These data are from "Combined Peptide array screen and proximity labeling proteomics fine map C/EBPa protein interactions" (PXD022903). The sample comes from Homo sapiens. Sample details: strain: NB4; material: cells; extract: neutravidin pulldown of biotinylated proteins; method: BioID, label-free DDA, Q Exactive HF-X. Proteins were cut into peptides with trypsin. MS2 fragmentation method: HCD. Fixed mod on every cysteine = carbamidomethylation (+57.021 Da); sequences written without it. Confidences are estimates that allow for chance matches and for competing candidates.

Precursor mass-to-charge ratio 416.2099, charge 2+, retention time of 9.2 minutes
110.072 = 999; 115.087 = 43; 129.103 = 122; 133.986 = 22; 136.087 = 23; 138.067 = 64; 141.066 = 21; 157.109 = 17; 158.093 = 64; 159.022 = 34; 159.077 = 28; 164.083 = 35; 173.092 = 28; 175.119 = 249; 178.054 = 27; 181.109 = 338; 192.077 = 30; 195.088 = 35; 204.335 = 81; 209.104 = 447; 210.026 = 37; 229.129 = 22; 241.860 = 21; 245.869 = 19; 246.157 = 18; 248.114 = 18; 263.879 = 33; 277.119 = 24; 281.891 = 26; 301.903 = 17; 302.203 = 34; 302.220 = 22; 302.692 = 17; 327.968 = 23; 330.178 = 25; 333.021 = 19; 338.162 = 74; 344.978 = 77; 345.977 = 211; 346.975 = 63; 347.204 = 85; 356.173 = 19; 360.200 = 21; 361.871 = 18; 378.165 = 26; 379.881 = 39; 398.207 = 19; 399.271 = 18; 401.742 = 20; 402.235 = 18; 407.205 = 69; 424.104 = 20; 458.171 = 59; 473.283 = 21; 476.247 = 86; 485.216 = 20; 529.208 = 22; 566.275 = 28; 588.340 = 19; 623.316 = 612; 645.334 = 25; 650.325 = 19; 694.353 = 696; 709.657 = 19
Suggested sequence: HAFETAR [0.99]
Chemical formula: C36H54N12O11
Calculated monoisotopic mass: 830.4035 Da
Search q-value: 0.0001
Source protein: Serine/threonine-protein phosphatase 1 regulatory subunit 10 (PPP1R10, Q96QC0)
Protein positions: 442-448
Measured neutral mass: 830.405 Da
Stretches of unproven order: none
Ion assignments: 110.072 imm H; 694.353 y6; 623.316 y5; 209.104 b2; 181.109 a2; 175.119 y1; 476.247 y4; 347.204 y3; 338.162 b3-H2O; 407.205 precursor-H2O++; 158.093 y1-NH3; 173.092 TA internal; 378.165 FET internal; 330.178 y3-NH3; 277.119 FE internal; 229.129 y2-NH3; 485.216 b4; 356.173 b3; 246.157 y2; 157.109 y1-H2O